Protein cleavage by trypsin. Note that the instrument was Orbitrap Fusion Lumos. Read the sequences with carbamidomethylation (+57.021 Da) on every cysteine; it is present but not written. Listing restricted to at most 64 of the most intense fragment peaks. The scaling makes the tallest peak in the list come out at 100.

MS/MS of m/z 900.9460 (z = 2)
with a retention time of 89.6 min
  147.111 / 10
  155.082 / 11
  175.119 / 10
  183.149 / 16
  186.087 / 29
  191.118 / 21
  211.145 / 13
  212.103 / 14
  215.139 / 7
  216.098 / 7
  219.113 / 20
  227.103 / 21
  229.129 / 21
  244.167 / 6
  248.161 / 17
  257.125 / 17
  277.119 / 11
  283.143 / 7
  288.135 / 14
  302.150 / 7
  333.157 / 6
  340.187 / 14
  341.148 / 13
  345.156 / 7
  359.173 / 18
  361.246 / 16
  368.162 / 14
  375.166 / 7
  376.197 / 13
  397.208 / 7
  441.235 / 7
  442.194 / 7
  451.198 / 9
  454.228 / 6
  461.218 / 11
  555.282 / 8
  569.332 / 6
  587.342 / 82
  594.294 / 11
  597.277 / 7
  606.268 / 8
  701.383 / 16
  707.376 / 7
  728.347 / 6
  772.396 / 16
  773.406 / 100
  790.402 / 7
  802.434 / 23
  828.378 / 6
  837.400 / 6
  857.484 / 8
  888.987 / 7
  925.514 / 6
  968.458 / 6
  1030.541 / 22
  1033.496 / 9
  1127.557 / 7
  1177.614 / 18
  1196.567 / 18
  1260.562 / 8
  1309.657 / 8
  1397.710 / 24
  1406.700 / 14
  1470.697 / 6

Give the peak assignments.
| m/z | ion |
|---|---|
| 147.11 | y(1) |
| 248.16 | y(2) |
| 361.25 | y(3) |
| 587.34 | y(5) |
| 701.38 | y(6) |
| 802.43 | y(7) |
| 1030.54 | y(9) |
| 1177.61 | y(10) |
| 1397.71 | y(12) |
| 186.09 | b(3) |
| 257.13 | b(4) |
| 461.22 | b(6) |
| 569.33 | y(5)-H2O |
| 606.27 | b(7)-H2O |
| 229.13 | a(4) |
| 333.16 | int. GAFG |
| 340.19 | int. PEI |
| 341.15 | int. NPE |
| 368.16 | int. FGY |
| 441.24 | int. PEIT |
| 442.19 | int. TNPE |
| 454.23 | int. NPEI |

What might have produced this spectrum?
GAGAFGYFEVTNPEITK
Assignment confidence: 99%
Another precursor seems to contribute: AFIPLYENM[Oxidation]LSGTAMK/2 at m/z 901.45, with b(2) 219.11, y(6) 594.29, y(7) 707.38, y(9) 968.46, y(11) 1260.56, y(13) 1470.70